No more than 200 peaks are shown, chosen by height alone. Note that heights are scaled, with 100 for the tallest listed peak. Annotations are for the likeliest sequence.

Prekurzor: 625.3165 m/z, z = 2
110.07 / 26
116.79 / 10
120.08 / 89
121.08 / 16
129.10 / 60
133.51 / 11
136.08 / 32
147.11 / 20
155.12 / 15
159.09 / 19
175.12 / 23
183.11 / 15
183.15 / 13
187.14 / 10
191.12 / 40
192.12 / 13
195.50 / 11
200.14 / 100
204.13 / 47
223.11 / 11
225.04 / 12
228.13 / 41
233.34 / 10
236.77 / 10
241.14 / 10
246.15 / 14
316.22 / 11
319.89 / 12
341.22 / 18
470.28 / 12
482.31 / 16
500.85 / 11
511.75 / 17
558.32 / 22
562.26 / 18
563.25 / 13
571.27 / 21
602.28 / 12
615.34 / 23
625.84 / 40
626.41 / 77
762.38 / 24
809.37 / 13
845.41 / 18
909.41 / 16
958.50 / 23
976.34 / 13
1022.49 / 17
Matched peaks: 129.10 y1-18; 147.11 y1; 200.14 a2; 204.13 y2; 228.13 b2; 341.22 b3; 511.75 y10^2; 558.32 y6; 615.34 y7; 762.38 y8; 845.41 y9-64; 909.41 y9; 958.50 y10-64; 1022.49 y10
Proposed peptide: NILM(ox)M(ox)GPTGVGK, 0.99
Formula: C52H92N14O17S2
Monoisotopic mass: 1248.6206 Da
Mass error: -1.7 ppm
Share of listed intensity explained: 40%
Bonds covered: 7 of 11
Species: Bacillus atrophaeus

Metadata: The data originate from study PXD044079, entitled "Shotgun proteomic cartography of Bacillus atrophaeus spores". The origin of the sample is Bacillus atrophaeus ATCC 9372. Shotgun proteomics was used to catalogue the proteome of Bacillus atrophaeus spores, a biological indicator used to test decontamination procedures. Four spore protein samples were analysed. Sample details: strain: ATCC 9372; material: spores; extract: SDS-PAGE single band, trypsin digest. The peptides come from proteins digested with trypsin. These spectra were measured on Q Exactive HF.